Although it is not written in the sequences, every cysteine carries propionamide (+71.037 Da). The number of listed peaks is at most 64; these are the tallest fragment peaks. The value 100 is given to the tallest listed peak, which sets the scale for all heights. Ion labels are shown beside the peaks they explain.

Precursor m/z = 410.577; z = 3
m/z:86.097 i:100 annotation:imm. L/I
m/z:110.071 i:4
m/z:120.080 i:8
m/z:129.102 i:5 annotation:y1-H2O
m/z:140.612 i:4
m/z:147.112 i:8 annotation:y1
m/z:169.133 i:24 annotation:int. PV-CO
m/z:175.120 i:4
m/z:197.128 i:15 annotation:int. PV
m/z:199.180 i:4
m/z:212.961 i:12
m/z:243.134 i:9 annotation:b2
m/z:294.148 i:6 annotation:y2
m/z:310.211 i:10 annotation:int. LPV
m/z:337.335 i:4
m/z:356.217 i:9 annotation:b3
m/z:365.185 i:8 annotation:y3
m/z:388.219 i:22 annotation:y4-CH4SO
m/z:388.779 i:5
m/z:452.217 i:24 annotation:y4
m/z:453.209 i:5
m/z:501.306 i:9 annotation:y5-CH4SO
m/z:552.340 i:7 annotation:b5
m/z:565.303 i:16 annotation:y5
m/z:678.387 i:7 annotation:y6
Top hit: ELLPVLISAM(+15.99)K, probability 0.99
Formula: C56H100N12O16S | Calculated mass: 1228.7101 Da | Intensity explained: 85% | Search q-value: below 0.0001

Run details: Sample from Bos taurus. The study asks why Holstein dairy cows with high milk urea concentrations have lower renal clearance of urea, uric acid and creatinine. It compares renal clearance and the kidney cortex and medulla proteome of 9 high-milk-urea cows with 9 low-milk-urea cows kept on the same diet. Recorded for this sample: strain: German Holstein; material: kidney cortex and medulla; medium: total mixed ration, 15% crude protein. Cleaved with trypsin. MS used: Q Exactive HF.